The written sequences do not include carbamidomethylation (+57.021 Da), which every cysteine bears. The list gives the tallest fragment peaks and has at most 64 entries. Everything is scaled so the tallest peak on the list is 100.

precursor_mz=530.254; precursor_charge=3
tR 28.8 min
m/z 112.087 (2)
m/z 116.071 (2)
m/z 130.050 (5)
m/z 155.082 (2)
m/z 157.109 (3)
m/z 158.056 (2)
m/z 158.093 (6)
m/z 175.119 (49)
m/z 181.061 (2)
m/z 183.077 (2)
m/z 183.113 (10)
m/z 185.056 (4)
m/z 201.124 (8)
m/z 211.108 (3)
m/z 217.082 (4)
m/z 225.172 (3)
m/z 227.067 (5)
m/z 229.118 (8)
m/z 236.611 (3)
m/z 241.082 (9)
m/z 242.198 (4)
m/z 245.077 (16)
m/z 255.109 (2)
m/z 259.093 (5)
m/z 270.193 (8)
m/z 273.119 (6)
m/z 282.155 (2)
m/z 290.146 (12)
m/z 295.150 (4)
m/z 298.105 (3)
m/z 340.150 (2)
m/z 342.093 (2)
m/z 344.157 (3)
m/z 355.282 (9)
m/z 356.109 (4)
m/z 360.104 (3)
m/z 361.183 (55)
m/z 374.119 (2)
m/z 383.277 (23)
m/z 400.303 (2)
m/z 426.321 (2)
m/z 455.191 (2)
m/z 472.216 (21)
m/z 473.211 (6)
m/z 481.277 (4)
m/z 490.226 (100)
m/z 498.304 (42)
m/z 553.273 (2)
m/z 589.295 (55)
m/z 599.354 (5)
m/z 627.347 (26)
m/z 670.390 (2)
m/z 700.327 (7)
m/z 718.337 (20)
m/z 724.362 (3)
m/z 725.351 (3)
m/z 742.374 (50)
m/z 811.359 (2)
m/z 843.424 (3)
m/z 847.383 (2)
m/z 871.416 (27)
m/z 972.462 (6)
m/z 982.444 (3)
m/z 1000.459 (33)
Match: RIIDEDEEVEADR 0.99
Mods: none | Theoretical neutral mass: 1587.7376 Da | Backbone bonds with an ion: 11 of 12 | Protein match: Coiled-coil domain-containing protein 117 (CCDC117, Q8IWD4) | Residues: 155-167 | Protein's organism: Homo sapiens | Precursor neutral mass: 1587.740 Da | Order not fixed by the main ion series: R1-I2
Marked peaks: 112.087 = immonium R-NH3; 157.109 = y1-H2O+; 158.093 = y1-NH3+; 175.119 = y1+; 201.124 = int ID-CO; 217.082 = int DE-CO; 227.067 = int DE-H2O; 229.118 = int ID; 236.611 = y4-H2O++; 241.082 = int EE-H2O; 242.198 = a2+; 245.077 = int DE; 259.093 = int EE; 270.193 = b2+; 273.119 = y2-NH3+; 290.146 = y2+; 295.150 = y5++; 342.093 = int DED-H2O; 344.157 = y3-NH3+; 355.282 = a3+; 356.109 = int EDE-H2O; 360.104 = int DED; 361.183 = y3+; 374.119 = int EDE; 383.277 = b3+; 472.216 = y4-H2O+; 481.277 = b4-NH3+; 490.226 = y4+; 498.304 = b4+; 589.295 = y5+; 599.354 = a5+; 627.347 = b5+; 700.327 = y6-H2O+; 718.337 = y6+; 724.362 = b6-H2O+; 725.351 = b6-NH3+; 742.374 = b6+; 843.424 = a7+; 847.383 = y7+; 871.416 = b7+; 972.462 = a8+; 982.444 = b8-H2O+; 1000.459 = b8+

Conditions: Source species: Homo sapiens. Ion dissociation was performed by HCD.